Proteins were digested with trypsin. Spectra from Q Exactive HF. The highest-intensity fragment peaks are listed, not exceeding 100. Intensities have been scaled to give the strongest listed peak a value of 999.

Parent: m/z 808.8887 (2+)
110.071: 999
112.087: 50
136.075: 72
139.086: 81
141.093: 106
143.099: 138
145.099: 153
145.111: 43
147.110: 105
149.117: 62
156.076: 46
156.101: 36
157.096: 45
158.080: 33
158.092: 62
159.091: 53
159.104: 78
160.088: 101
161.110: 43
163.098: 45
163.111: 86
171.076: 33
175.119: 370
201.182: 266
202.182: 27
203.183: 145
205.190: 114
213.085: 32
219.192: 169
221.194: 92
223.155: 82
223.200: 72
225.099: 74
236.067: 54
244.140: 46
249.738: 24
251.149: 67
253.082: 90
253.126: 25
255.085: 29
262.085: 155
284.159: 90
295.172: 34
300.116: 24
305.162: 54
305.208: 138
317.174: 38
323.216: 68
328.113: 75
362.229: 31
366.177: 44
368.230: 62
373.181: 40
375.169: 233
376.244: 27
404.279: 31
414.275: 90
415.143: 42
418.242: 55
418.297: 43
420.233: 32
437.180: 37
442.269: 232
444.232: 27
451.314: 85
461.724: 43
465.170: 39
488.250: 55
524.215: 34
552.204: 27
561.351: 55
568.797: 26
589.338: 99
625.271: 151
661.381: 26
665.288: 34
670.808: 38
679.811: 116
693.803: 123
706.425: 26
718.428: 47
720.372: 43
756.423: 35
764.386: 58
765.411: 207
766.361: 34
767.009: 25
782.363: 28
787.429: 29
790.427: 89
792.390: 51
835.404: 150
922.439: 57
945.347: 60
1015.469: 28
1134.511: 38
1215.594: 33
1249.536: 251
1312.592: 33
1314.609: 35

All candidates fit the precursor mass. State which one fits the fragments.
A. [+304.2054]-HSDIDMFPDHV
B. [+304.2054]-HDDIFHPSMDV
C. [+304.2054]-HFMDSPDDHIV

Best fit: C

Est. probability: 99%
Fragment matches:
368.230	y3
782.363	y7
442.269	b1
589.338	b2
720.372	b3
835.404	b4
922.439	b5
461.724	b5^2
1134.511	b7
1249.536	b8
625.271	b8^2
693.803	b9^2
414.275	a1
561.351	a2
300.116	DSP internal
328.113	PDD internal
366.177	DHI internal
415.143	DSPD internal
465.170	PDDH internal
110.071	imm. H